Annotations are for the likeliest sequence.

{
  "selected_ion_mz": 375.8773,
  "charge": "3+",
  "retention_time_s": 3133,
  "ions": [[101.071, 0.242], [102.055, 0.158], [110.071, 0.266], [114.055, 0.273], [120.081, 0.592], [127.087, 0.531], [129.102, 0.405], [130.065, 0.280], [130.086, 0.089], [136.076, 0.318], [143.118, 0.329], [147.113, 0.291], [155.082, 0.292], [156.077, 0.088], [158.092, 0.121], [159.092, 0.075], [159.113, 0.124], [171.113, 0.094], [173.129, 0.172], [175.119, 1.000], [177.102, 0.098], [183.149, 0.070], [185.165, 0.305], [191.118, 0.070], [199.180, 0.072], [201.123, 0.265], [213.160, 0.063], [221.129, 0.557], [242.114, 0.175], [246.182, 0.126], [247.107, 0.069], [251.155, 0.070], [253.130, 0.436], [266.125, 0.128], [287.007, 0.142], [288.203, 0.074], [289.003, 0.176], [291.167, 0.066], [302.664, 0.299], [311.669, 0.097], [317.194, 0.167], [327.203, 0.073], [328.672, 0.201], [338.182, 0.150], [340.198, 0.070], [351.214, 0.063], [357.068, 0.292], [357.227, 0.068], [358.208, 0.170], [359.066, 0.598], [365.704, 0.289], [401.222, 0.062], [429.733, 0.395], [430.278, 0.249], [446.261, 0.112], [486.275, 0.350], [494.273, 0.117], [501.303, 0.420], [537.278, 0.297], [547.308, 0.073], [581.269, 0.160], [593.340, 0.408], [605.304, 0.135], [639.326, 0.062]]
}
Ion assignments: 110.071: imm. H, 127.087: a2, 136.076: imm. Y, 155.082: b2, 158.092: y1-NH3, 175.119: y1, 266.125: internal-GAH, 317.194: y3, 365.704: y6²⁺, 401.222: y7²⁺, 429.733: y8²⁺, 430.278: y4, 486.275: y9²⁺, 593.340: y5, 639.326: internal-PIGAHY
Hits: {"GPIGAHYLAAR": 0.99}
Theoretical neutral mass: 1124.6091 Da
Explained intensity: 33%
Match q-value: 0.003
Observed mass: 1124.610 Da

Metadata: Experimental condition: organism: Phelipanche ramosa; material: seeds. Cleavage enzyme: trypsin. For these measurements the instrument was Orbitrap Exploris 240 and fragmentation was done by HCD.